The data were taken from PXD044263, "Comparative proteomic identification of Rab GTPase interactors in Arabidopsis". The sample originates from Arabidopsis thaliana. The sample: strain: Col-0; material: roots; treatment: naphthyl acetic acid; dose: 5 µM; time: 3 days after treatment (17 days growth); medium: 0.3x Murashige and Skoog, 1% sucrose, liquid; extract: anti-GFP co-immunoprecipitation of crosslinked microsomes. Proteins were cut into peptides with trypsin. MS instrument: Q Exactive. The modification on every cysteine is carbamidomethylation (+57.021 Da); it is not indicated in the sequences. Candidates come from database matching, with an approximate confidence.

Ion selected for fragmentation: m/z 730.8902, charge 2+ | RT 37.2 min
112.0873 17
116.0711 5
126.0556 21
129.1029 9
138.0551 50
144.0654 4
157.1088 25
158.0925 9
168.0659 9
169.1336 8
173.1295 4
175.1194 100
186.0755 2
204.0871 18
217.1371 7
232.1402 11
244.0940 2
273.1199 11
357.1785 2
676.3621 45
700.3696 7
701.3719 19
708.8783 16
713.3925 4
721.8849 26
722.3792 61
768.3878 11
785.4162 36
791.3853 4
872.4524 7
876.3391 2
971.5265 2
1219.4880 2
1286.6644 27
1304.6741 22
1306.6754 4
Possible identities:
* RPTTTIDSVTVDR	99%
Calculated monoisotopic mass: 1459.7631 Da
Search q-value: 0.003
Neutral mass: 1459.766 Da
Residues whose order the peaks leave open: P2-I6, T10-D12
Peak annotations: 175.1194: y1 | 676.3621: y6 | 791.3853: y7 | 1304.6741: y12 | 785.4162: b7 | 872.4524: b8 | 971.5265: b9 | 1286.6644: b12 | 157.1088: y1-H2O | 158.0925: y1-NH3 | 273.1199: y2-NH3 | 768.3878: b7-NH3 | 721.8849: precursor-H2O++ | 722.3792: precursor-NH3++ | 112.0873: imm(R-NH3)